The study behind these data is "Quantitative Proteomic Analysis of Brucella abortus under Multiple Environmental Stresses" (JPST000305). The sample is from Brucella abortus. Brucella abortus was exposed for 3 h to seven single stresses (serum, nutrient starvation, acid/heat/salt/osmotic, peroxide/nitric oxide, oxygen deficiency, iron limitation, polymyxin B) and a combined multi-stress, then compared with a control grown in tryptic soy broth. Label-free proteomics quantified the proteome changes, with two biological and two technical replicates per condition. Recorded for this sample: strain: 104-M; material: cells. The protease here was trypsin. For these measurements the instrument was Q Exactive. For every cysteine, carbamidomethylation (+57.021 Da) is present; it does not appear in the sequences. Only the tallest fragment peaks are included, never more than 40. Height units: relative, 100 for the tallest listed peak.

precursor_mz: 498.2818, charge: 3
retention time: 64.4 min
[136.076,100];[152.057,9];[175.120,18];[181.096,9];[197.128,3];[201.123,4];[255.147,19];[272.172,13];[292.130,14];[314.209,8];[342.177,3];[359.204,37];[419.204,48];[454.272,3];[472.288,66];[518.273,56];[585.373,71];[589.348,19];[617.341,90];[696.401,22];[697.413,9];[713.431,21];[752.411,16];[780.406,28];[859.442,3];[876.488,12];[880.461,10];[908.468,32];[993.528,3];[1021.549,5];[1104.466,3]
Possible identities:
1. RFDVVYQLLSPR 99%
Chemical formula: C69H109N19O18
Calculated mass: 1491.8198 Da
Mass error: +2.5 ppm
Matched intensity: 93%
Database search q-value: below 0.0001
Species: Brucella abortus
Observed mass: 1491.824 Da
Explained peaks: 136.08 = Imm-Y, 175.12 = y1, 201.12 = internal LS, 255.15 = y2-NH3, 272.17 = y2, 292.13 = internal YQ, 314.21 = internal LLS, 342.18 = y3-NH3, 359.20 = y3, 419.20 = b3, 472.29 = y4, 518.27 = b4, 585.37 = y5, 589.35 = a5, 617.34 = b5, 696.40 = y6-NH3, 713.43 = y6, 752.41 = a6, 780.41 = b6, 876.49 = y7, 908.47 = b7, 1021.55 = b8